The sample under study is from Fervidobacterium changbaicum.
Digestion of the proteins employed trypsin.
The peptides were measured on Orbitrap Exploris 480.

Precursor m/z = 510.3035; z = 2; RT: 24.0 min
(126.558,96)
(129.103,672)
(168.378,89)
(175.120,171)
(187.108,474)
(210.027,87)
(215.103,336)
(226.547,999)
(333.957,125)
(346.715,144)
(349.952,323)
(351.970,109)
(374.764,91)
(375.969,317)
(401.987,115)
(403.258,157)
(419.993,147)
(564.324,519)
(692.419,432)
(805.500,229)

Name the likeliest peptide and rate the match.
DVLKGFGKR, probability 99%

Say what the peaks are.
175.120: y1
187.108: a2
215.103: b2
346.715: y6(2+)
403.258: y7(2+)
564.324: y5
692.419: y6
805.500: y7

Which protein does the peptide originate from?
ABC transporter substrate-binding protein (CBS1_09695, A0ABX5QTY2), residues 390 to 398.

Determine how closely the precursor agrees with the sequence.
That is an error of +0.1 ppm, since the calculated m/z is 510.3035.

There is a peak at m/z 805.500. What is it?
Ion y7 is the peak at m/z 805.500: the last 7 residues (LKGFGKR), charge 1+.